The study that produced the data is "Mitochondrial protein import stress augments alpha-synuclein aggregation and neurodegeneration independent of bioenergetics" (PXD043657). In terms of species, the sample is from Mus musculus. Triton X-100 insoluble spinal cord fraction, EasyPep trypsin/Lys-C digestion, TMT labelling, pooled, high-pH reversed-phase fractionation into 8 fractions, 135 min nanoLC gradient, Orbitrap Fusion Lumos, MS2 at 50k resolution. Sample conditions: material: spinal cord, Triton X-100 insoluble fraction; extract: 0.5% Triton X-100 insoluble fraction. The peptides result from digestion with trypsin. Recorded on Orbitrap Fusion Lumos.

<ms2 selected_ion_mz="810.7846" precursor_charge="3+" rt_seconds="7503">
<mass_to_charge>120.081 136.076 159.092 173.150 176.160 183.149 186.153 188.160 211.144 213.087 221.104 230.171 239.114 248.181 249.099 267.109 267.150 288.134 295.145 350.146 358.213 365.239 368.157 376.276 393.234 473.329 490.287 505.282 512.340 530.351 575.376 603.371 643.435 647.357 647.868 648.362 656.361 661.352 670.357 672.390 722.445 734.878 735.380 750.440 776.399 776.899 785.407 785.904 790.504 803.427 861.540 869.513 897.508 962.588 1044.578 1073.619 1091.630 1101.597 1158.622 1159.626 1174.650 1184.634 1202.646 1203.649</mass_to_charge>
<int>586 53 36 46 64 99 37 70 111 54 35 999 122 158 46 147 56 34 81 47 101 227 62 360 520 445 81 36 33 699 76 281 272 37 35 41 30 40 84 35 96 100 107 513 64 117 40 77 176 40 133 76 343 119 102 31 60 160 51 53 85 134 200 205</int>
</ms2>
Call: (tmt)-YPIFFFGTHETAFLGPK(tmt), probability 0.99
Mods: a TMT 6/10/11-plex tag on the N-terminus and a TMT 6/10/11-plex tag on K17 | Chemical formula: C115[13C]8H174N22[15N]2O27 | Calculated mass: 2429.3189 Da | Precursor mass error: +5.4 ppm | Cleavages seen: 16 of 16 | Order not fixed by the main ion series: none
What each peak is: 376.276 y1+, 473.329 y2+, 530.351 y3+, 643.435 y4+, 790.504 y5+, 861.540 y6+, 962.588 y7+, 1091.630 y8+, 393.234 b1+, 490.287 b2+, 603.371 b3+, 750.440 b4+, 897.508 b5+, 1044.578 b6+, 1101.597 b7+, 1202.646 b8+, 670.357 b9++, 734.878 b10++, 785.407 b11++, 512.340 y3-H2O+, 1073.619 y8-H2O+, 656.361 y10-H2O++, 1184.634 b8-H2O+, 661.352 b9-H2O++, 776.399 b11-H2O++, 365.239 a1+, 575.376 a3+, 722.445 a4+, 869.513 a5+, 1174.650 a8+, 183.149 PI-CO internal, 211.144 PI internal, 221.104 TH-H2O internal, 239.114 TH internal, 249.099 HE-H2O internal, 267.109 HE internal, 267.150 FF-CO internal, 295.145 FF internal, 350.146 THE-H2O internal, 358.213 PIF internal, 368.157 THE internal, 505.282 PIFF internal, 120.081 Imm-F, 136.076 Imm-Y, 230.171 intact tag, 735.380 b10++ isotope, 776.899 b11-H2O++ isotope, 1203.649 b8+ isotope